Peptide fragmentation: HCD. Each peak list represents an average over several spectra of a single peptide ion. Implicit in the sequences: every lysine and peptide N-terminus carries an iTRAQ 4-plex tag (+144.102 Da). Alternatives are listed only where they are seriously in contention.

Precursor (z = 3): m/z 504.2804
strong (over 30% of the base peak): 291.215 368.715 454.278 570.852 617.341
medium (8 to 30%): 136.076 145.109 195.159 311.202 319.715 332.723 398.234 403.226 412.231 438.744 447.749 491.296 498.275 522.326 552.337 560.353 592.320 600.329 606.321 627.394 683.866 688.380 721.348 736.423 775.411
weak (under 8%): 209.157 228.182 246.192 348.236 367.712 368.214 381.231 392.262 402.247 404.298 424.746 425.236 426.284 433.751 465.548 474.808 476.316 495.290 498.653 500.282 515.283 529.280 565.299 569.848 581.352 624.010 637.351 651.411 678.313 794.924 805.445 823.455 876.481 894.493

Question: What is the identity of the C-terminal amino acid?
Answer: It is lysine (K).

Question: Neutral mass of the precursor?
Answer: Subtract 1.00728 from the m/z and multiply the result by 3: 1509.819 Da.

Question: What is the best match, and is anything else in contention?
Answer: KFGDSAYYK
Reliability: 99%
Not ruled out: nothing close

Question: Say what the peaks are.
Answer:
m/z 136.076: imm Y
m/z 145.109: whole tag
m/z 209.157: b1++
m/z 291.215: y1
m/z 311.202: b3++
m/z 368.715: b4++
m/z 403.226: b5-H2O++
m/z 412.231: b5++
m/z 438.744: b6-H2O++
m/z 447.749: b6++
m/z 454.278: y2
m/z 498.275: precursor-H2O+++
m/z 529.280: b7++
m/z 617.341: y3
m/z 688.380: y4
m/z 736.423: b4
m/z 775.411: y5
m/z 805.445: b5-H2O
m/z 823.455: b5
m/z 876.481: b6-H2O
m/z 894.493: b6

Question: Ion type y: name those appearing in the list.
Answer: y1, y2, y3, y4 and y5.

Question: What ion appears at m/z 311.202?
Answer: At m/z 311.202 the ion is b3++, which denotes the first 3 residues (KFG), charge 2+.

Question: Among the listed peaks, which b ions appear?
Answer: b1, b3, b4, b5, b6 and b7.